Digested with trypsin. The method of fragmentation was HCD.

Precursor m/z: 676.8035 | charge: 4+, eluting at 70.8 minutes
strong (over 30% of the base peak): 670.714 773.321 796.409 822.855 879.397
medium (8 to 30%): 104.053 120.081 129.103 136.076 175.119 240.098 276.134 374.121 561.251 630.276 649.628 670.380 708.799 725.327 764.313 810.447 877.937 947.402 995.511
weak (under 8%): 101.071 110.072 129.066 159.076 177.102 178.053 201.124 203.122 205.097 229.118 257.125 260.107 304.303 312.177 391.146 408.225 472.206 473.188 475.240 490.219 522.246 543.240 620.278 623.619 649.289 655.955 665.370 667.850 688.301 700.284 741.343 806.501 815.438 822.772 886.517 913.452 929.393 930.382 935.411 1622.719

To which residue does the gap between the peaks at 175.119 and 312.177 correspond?
It works out to 137.058, which fits histidine (H) (residue mass 137.059).

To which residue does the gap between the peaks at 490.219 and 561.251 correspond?
A residue mass of 71.037, that of alanine (A), matches the observed gap of 71.032.

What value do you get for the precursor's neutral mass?
Take the m/z, subtract 1.00728, multiply what remains by 4, and you get 2703.185 Da.

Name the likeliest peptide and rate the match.
QMMVASGNQLVEC(cam)QEC(cam)HNLYHR
Estimated probability: 99%
Not ruled out: n/a

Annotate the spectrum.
{"101.071": "a1", "104.053": "imm(M)", "110.072": "imm(H)", "136.076": "imm(Y)", "159.076": "int AS", "175.119": "y1", "201.124": "int VE-CO", "229.118": "int VE", "260.107": "b2", "312.177": "y2", "374.121": "b3-NH3", "391.146": "b3", "472.206": "b4-H2O", "473.188": "b4-NH3", "475.240": "y3", "490.219": "b4", "543.240": "b5-H2O", "561.251": "b5", "620.278": "y9-NH3^2+", "630.276": "b6-H2O", "700.284": "y10-NH3^2+", "708.799": "y10^2+", "764.313": "y11-H2O^2+", "773.321": "y11^2+", "822.855": "y12^2+", "879.397": "y13^2+", "929.393": "b9-H2O", "930.382": "b9-NH3", "947.402": "b9"}

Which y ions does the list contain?
y1, y2, y3, y10, y11, y12 and y13.

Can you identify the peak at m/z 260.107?
Peak at m/z 260.107, assigned b2: the first 2 residues (QM), charge 1+.

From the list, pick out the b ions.
b2, b3, b4, b5 and b9.